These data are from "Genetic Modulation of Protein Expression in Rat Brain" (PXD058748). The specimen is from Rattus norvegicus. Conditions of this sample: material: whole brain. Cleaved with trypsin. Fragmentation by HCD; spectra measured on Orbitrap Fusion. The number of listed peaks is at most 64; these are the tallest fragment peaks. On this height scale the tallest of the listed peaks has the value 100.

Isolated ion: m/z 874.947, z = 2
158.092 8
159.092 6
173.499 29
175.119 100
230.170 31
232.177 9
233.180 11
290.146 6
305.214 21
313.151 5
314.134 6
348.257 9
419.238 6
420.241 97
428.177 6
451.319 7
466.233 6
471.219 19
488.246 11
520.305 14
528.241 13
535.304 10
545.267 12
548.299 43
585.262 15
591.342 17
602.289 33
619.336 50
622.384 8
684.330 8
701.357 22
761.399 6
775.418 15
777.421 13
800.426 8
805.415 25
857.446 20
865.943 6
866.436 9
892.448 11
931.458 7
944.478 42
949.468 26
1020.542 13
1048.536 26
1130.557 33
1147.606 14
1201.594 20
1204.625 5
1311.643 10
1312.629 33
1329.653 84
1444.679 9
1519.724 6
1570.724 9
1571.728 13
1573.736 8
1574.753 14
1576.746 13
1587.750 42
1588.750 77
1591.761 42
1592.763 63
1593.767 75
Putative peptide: (+304.21)-DQAWSGVVGGPTDR, probability 99%
PTMs: a TMTpro tag on the N-terminus; Molecular formula: C69[13C]7H118N20[15N]2O25; Calculated mass: 1747.8814 Da; Explained intensity: 64%; Cleavages seen: 12 of 13; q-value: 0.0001; Protein: Cystathionine beta-synthase (Cbs, P32232); Organism: Rattus norvegicus; Neutral mass: 1747.879 Da; Residues whose order the peaks leave open: P11-T12
Interpreted peaks:
158.092 8 y1-NH3
159.092 6 immonium W
173.499 29 ?
175.119 100 y1
230.170 31 ?
232.177 9 ?
233.180 11 ?
290.146 6 y2
305.214 21 cleaved tag
313.151 5 int. GGPT
314.134 6 int. PTD
348.257 9 ?
419.238 6 ?
420.241 97 b1
428.177 6 ?
451.319 7 ?
466.233 6 ?
471.219 19 y4-NH3
488.246 11 y4
520.305 14 a2
528.241 13 y5-NH3
535.304 10 ?
545.267 12 y5
548.299 43 b2
585.262 15 y6-NH3
591.342 17 a3
602.289 33 y6
619.336 50 b3
622.384 8 ?
684.330 8 y7-NH3
701.357 22 y7
761.399 6 ?
775.418 15 ?
777.421 13 a4
800.426 8 y8
805.415 25 b4
857.446 20 y9
865.943 6 prec-H2O 2+
866.436 9 prec-NH3 2+
892.448 11 b5
931.458 7 b6-H2O
944.478 42 y10
949.468 26 b6
1020.542 13 a7
1048.536 26 b7
1130.557 33 y11
1147.606 14 b8
1201.594 20 y12
1204.625 5 b9
1311.643 10 y13-H2O
1312.629 33 y13-NH3
1329.653 84 y13
1444.679 9 ?
1519.724 6 ?
1570.724 9 ?
1571.728 13 ?
1573.736 8 ?
1574.753 14 ?
1576.746 13 ?
1587.750 42 ?
1588.750 77 ?
1591.761 42 ?
1592.763 63 ?
1593.767 75 ?